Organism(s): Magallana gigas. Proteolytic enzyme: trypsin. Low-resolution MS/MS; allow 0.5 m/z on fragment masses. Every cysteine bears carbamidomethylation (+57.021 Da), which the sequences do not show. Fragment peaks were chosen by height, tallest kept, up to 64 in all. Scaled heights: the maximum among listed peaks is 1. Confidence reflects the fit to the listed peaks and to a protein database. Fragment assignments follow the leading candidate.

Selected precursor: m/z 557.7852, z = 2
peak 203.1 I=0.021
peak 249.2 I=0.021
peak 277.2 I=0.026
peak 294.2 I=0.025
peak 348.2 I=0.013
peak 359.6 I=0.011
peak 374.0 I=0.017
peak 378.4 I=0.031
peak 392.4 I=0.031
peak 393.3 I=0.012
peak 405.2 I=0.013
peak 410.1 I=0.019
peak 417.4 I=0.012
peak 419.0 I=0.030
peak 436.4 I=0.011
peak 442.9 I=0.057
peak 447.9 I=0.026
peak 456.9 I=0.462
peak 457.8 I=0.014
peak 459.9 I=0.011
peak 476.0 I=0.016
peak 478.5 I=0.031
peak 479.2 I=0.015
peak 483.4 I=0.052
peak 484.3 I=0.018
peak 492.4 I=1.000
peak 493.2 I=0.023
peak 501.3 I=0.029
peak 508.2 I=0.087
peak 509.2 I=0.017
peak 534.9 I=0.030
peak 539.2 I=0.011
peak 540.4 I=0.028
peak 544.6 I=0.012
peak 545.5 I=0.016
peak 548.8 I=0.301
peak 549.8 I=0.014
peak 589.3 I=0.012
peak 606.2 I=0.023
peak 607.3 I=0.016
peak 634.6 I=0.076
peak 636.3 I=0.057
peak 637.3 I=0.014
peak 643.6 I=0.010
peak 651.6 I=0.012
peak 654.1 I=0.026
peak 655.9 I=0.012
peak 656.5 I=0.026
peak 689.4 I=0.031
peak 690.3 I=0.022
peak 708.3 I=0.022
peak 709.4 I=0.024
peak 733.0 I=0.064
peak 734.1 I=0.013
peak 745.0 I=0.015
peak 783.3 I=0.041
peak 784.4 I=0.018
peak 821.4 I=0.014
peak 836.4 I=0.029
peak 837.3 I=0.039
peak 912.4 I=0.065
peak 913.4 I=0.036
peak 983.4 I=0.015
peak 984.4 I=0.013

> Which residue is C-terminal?
Leucine or isoleucine, symbol L/I.

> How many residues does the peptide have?
Length: 9 residues.

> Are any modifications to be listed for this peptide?
No.

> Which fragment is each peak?
203.1,y2
294.2,b2
508.2,b4
636.3,b5
783.3,b6
912.4,b7
456.9,b7++
492.4,b8++
277.2,b2-NH3
548.8,parent-H2O++
509.2,b4 M+1
637.3,b5 M+1
784.4,b6 M+1
913.4,b7 M+1

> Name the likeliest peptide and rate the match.
HRVDQFEAL
Confidence: very high, 99%
Runners-up: none

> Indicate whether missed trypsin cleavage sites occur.
1 missed: after R2.

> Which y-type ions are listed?
y2.